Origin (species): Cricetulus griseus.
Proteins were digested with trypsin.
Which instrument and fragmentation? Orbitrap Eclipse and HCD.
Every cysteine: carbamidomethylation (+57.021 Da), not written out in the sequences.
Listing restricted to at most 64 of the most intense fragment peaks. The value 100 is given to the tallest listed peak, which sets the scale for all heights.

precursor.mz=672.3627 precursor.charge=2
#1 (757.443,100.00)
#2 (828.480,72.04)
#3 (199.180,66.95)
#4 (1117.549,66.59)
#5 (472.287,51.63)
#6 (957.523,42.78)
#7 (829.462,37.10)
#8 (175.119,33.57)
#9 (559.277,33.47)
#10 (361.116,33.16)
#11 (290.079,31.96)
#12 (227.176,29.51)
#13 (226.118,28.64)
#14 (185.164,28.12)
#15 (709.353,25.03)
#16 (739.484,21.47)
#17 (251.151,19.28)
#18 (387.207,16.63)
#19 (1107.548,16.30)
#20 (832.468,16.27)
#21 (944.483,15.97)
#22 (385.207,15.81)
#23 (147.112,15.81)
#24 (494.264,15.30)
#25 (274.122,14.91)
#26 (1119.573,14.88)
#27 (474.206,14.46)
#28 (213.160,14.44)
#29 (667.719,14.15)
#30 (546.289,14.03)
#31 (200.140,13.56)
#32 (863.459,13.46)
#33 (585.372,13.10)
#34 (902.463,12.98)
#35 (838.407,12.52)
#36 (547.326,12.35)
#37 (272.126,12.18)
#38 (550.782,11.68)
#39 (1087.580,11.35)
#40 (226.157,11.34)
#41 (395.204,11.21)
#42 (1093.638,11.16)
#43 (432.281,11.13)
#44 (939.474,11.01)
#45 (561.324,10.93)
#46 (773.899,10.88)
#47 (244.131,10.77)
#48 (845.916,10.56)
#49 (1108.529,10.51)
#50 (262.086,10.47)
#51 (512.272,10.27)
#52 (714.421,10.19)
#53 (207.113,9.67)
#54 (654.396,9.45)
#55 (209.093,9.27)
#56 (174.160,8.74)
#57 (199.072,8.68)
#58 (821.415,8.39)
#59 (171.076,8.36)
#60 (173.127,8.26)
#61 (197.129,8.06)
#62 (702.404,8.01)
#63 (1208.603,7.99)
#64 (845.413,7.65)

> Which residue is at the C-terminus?
K = lysine.

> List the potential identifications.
{"ILCEAPVESVVK": "99%"}

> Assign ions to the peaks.
147.112 y1 +K, 432.281 y4 +SVV, 561.324 y5 +E, 757.443 y7 +PV, 828.480 y8 +A, 957.523 y9 +E, 1117.549 y10 +C, 559.277 y10 2+, 227.176 b2 +IL, 387.207 b3 +C, 199.180 a2, 361.116 int CEA, 512.272 int PVESV

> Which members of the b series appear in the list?
b2 and b3.

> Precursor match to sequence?
The mass error is -4.3 ppm, as the calculated m/z is 672.3656.

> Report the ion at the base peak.
Assignment for m/z 757.443: y7, i.e. the last 7 residues (PVESVVK), charge 1+.